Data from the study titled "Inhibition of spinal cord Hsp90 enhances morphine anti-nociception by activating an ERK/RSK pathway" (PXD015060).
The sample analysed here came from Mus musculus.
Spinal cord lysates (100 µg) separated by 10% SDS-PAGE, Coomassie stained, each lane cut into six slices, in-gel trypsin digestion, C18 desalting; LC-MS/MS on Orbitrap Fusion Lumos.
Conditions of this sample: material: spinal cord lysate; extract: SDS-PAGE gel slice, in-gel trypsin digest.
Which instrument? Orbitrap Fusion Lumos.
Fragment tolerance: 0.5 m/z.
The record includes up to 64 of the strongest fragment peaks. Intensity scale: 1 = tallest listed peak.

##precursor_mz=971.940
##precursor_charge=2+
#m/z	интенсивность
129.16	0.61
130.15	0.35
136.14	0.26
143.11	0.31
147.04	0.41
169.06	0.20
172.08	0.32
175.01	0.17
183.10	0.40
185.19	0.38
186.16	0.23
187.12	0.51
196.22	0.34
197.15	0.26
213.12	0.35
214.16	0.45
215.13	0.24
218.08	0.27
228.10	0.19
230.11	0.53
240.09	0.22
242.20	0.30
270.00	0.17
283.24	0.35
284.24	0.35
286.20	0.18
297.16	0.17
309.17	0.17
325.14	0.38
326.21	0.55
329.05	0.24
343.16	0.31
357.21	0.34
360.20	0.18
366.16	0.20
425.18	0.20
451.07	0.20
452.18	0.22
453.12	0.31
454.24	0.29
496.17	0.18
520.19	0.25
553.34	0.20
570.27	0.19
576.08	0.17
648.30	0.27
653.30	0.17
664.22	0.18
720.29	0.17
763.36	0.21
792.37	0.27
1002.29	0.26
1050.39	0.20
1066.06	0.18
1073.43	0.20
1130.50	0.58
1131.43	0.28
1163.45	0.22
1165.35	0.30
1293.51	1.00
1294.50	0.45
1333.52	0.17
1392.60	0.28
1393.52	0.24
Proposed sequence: QITQVY(ph)GFYDECLRK
Confidence: fairly confident
Mods: phosphorylation on Y6
Molecular formula: C84H128N21O28PS
Explained intensity: 32%
Backbone bonds with an ion: 8 of 14
Measured neutral mass: 1941.865 Da
Marked peaks: 129.16 y1-H2O; 136.14 Imm-Y; 147.04 y1; 214.16 a2; 242.20 b2; 286.20 y2-NH3; 325.14 b3-H2O; 326.21 b3-NH3; 343.16 b3; 453.12 b4-H2O; 553.34 b5-NH3; 570.27 b5; 648.30 y5; 763.36 y6; 1073.43 y8; 1130.50 y9; 1131.43 y9 M+1; 1163.45 b9-NH3